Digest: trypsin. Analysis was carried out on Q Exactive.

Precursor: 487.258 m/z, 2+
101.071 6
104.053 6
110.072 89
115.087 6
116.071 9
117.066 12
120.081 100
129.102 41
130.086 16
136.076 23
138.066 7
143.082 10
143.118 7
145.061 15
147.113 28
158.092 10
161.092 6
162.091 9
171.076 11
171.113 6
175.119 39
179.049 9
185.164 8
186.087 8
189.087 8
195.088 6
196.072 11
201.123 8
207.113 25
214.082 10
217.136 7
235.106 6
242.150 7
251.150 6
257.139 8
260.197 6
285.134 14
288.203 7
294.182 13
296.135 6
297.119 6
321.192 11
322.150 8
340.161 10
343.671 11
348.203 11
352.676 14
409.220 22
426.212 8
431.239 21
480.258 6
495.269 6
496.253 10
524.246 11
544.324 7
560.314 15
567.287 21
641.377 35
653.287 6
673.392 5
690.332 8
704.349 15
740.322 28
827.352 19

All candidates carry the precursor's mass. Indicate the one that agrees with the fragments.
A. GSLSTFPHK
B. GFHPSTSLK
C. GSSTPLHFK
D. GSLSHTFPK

The answer is C, GSSTPLHFK. b and y ion matches: 3 for A, 2 for B, 7 for C and 2 for D.

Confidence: very strong
Explained peaks: 147.113 (y1) | 294.182 (y2) | 431.239 (y3) | 544.324 (y4) | 641.377 (y5) | 321.192 (y5 2+) | 145.061 (b2) | 129.102 (y1-H2O) | 130.086 (y1-NH3) | 214.082 (b3-H2O) | 117.066 (a2) | 348.203 (internal-PLH) | 495.269 (internal-PLHF) | 110.072 (immonium H) | 120.081 (immonium F)